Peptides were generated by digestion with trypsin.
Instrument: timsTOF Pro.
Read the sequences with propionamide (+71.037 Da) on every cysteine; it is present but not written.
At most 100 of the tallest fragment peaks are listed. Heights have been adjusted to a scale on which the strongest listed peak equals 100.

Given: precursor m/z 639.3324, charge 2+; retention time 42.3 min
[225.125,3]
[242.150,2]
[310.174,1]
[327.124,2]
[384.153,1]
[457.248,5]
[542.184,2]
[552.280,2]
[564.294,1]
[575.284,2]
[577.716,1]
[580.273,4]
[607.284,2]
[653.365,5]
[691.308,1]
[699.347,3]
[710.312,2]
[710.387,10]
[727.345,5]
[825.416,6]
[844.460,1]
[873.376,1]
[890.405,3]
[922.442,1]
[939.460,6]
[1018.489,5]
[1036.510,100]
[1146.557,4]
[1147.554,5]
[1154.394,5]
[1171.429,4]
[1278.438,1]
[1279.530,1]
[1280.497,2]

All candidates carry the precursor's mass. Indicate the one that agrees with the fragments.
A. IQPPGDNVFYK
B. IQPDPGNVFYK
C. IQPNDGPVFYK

IQPNDGPVFYK, choice C.

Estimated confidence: 99%
Peak annotations:
b2-NH3	225.125
b2	242.150
y2	310.174
internal PNDG	384.153
y3	457.248
internal PNDGPV	580.273
b6-H2O	607.284
y5	653.365
y6	710.387
y7	825.416
y8	939.460
y9	1036.510
y10-H2O	1146.557
y10-NH3	1147.554